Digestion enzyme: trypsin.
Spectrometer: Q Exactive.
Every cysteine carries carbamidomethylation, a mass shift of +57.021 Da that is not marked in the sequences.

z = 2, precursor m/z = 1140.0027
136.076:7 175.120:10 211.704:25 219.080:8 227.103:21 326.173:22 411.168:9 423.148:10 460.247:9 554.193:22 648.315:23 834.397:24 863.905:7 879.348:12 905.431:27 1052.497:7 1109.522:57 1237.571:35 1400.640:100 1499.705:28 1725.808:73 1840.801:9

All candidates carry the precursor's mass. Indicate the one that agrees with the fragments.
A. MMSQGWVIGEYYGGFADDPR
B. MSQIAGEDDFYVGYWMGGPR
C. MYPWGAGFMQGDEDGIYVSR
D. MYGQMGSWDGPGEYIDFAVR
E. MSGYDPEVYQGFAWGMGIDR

E

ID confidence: near certain
Fragment matches: 136.076: imm. Y | 175.120: y1 | 219.080: b2 | 227.103: internal PE | 326.173: internal PEV | 423.148: internal SGYD | 460.247: y4 | 554.193: b5 | 648.315: y6 | 834.397: y7 | 879.348: b8 | 905.431: y8 | 1052.497: y9 | 1109.522: y10 | 1237.571: y11 | 1400.640: y12 | 1499.705: y13 | 1725.808: y15